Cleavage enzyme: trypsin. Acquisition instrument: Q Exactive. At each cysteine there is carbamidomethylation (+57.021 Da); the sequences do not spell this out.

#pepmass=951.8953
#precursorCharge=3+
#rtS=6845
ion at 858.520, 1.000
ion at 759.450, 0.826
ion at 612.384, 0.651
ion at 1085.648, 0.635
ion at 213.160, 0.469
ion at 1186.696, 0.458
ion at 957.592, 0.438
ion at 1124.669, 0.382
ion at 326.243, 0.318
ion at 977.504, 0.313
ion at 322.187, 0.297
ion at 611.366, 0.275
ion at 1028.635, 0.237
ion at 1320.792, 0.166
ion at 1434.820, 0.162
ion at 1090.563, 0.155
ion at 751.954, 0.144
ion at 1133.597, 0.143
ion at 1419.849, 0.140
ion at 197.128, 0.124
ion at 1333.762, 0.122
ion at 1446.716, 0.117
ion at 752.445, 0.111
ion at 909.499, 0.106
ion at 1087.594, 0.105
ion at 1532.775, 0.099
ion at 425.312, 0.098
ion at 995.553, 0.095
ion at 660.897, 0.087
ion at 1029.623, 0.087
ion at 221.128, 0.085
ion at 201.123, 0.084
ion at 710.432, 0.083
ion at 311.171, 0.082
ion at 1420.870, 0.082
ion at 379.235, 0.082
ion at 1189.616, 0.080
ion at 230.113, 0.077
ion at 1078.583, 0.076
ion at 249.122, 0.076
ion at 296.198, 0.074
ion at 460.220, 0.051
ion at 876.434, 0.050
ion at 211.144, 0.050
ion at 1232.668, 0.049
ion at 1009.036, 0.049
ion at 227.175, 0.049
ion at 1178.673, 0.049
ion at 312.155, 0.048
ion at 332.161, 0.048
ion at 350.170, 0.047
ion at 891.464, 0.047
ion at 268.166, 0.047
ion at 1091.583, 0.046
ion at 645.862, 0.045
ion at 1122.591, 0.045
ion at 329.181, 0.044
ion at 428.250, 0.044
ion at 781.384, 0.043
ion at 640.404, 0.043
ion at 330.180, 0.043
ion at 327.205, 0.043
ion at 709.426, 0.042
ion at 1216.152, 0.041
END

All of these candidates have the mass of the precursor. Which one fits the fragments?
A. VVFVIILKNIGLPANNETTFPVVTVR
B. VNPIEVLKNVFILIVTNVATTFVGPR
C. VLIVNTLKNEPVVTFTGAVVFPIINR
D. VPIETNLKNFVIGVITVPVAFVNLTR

VLIVNTLKNEPVVTFTGAVVFPIINR, labeled C. The number of matched b and y ions is 0 for A, 2 for B, 19 for C and 1 for D.

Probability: 0.99
Interpreted peaks: 858.520 y7, 759.450 y6, 612.384 y5, 1085.648 y10, 213.160 b2, 1186.696 y11, 957.592 y8, 1124.669 b10, 326.243 b3, 611.366 b11 2+, 1028.635 y9, 1320.792 b12, 1434.820 y13, 751.954 b14-H2O 2+, 1419.849 b13, 197.128 internal-PV, 1333.762 y12, 752.445 b14-NH3 2+, 425.312 b4, 660.897 b12 2+, 221.128 internal-TF-CO, 201.123 internal-VT, 710.432 b13 2+, 311.171 internal-NTL-H2O, 230.113 internal-TGA, 249.122 internal-TF, 296.198 internal-PVV, 211.144 internal-PI, 227.175 internal-LI, 332.161 internal-TFT-H2O, 350.170 internal-TFT, 329.181 internal-NTL, 428.250 internal-IVNT, 640.404 b6, 327.205 internal-IVN